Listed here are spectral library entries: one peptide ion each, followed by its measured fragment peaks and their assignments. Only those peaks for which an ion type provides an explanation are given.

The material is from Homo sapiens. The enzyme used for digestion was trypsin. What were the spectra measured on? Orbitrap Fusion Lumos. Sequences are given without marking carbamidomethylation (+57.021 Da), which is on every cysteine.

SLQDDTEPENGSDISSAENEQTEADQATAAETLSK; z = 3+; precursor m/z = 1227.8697
101.071 17 imm. Q
173.128 25 a2
201.124 18 b2
234.144 62 y2
244.092 43 internal-QD
329.181 23 b3
359.119 32 internal-QDD
444.208 21 b4
448.277 79 y4
577.319 73 y5
600.226 56 internal-PENGSD
648.357 94 y6
660.283 41 b6
719.392 69 y7
771.314 45 b7-H2O
789.324 60 b7
820.441 91 y8
873.471 19 y9-H2O
891.481 67 y9
1002.507 19 y10-NH3
1019.532 40 y10
1134.565 76 y11
1205.601 100 y12
1334.640 57 y13
1435.685 43 y14
1438.630 23 y28-NH3(2+)
1447.140 37 y28(2+)
1447.645 79 y28(2+) isotope
1563.749 28 y15
Estimated probability: 99%

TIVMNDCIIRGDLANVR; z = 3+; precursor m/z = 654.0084
175.119 5 y1
187.144 89 a2
215.139 31 b2
314.207 6 b3
507.296 2 y9(2+)
563.837 2 y10(2+)
572.352 12 y5
643.854 17 y11(2+)
701.367 6 y12(2+)
744.398 4 y7
749.876 3 y13-NH3(2+)
758.390 28 y13(2+)
815.397 2 y14-NH3(2+)
815.901 3 y14-NH3(2+) isotope
823.910 48 y14(2+)
864.933 4 y15-NH3(2+)
873.444 100 y15(2+)
996.562 2 y9-NH3
Estimated probability: 99%

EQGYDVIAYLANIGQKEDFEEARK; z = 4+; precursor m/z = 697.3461
136.076 67 imm. Y
193.097 17 internal-GY-CO
207.113 17 internal-AY-CO
221.093 12 internal-GY
235.107 13 internal-AY
240.098 38 b2-H2O
297.118 15 b3-H2O
299.173 12 internal-LAN
336.120 44 internal-GYD
348.191 16 internal-IAY
374.250 17 y3
503.292 18 y4
575.211 28 b5-H2O
576.291 11 y9(2+)
668.828 45 y11(2+)
692.289 13 b6
725.370 32 y12(2+)
773.883 14 y13-NH3(2+)
782.396 41 y13(2+)
817.912 100 y14(2+)
874.454 53 y15(2+)
874.954 68 y15(2+) isotope
894.437 13 y7
955.987 71 y16(2+)
991.502 70 y17(2+)
1023.474 29 y8
1048.047 18 y18(2+)
1048.545 28 y18(2+) isotope
1151.569 20 y9
1336.646 30 y11
Estimated probability: 99%